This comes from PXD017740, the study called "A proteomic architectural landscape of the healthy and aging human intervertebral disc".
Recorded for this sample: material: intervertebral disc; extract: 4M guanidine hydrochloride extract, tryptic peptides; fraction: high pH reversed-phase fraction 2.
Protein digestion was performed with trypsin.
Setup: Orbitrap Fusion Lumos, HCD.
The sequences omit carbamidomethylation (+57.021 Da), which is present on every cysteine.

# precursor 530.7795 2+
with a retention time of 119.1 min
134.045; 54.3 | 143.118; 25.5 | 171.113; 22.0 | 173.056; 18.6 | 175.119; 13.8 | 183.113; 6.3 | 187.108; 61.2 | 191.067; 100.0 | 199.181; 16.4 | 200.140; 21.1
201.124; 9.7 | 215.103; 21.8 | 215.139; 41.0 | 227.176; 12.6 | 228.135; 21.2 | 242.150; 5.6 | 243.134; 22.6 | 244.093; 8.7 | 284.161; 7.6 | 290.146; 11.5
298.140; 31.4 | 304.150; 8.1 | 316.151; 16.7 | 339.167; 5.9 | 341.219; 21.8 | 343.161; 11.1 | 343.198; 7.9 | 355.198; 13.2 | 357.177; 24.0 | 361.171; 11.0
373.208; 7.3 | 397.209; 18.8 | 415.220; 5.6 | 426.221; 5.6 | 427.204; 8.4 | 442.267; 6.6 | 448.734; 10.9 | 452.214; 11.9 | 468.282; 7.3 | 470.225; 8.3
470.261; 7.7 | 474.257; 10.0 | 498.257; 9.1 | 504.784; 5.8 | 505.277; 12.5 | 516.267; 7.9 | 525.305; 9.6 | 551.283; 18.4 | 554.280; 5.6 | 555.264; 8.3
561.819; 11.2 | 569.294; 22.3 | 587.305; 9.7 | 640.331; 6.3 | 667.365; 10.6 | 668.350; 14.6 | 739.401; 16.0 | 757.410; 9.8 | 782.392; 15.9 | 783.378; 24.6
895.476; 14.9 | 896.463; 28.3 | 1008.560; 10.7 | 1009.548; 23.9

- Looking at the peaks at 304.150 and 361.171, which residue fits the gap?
  Between the peaks lies a gap of 57.021, matching glycine (G), for which the residue mass is 57.021.

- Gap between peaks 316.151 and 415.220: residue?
  A residue mass of 99.068, that of valine (V), matches the observed gap of 99.069.

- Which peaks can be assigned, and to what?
  134.05: y1, 191.07: y2, 304.15: y3, 361.17: y4, 474.26: y5, 215.10: b2, 316.15: b3, 415.22: b4, 516.27: b5, 587.31: b6, 757.41: b8, 173.06: y2-H2O, 343.16: y4-H2O, 298.14: b3-H2O, 397.21: b4-H2O, 498.26: b5-H2O, 569.29: b6-H2O, 739.40: b8-H2O, 187.11: a2, 143.12: int. IG-CO, 171.11: int. IG, 183.11: int. VT-H2O, 201.12: int. VT, 228.14: int. GIG, 242.15: int. AIG, 341.22: int. IGIG, 343.20: int. TAIG, 373.21: int. TVTA

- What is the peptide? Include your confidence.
  DVTVTAIGIGD [99%]

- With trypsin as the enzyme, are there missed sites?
  No missed cleavages.

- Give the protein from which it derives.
  Collagen alpha-2(VI) chain (COL6A2, P12110), residues 751 to 761.

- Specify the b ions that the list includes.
  b2, b3, b4, b5, b6 and b8.